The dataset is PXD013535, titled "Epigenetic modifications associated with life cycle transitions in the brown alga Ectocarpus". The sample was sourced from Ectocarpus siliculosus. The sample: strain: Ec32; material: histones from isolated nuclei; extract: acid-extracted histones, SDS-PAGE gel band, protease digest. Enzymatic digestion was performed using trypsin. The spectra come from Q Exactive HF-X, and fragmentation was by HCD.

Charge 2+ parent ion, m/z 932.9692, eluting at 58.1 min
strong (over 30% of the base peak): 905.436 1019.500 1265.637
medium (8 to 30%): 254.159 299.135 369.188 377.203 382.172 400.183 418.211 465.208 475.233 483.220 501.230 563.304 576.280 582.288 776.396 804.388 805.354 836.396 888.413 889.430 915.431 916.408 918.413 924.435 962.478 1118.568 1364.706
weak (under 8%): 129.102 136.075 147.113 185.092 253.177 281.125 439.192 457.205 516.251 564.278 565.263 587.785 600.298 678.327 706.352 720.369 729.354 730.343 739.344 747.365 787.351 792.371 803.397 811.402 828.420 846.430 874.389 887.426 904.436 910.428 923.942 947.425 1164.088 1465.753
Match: PSNTTVFVGGINDSVTEK
Posterior probability: 0.99
PTMs: none; Chemical formula: C80H129N21O30; Calculated mass: 1863.9214 Da; Mass error: +1.3 ppm; Share of listed intensity explained: 43%; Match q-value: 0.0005; Protein: RRM domain-containing protein (Esi_0144_0071, D7FKJ7); Position in protein: 201-218; Measured neutral mass: 1863.924 Da; Termini: one end was not made by the enzyme
Assignments: 147.11 = y1, 377.20 = y3, 563.30 = y5, 678.33 = y6, 792.37 = y7, 962.48 = y9, 1019.50 = y10, 1118.57 = y11, 1265.64 = y12, 1364.71 = y13, 1465.75 = y14, 185.09 = b2, 299.14 = b3, 400.18 = b4, 501.23 = b5, 600.30 = b6, 747.37 = b7, 846.43 = b8, 129.10 = y1-H2O, 281.13 = b3-H2O, 382.17 = b4-H2O, 483.22 = b5-H2O, 582.29 = b6-H2O, 729.35 = b7-H2O, 730.34 = b7-NH3, 828.42 = b8-H2O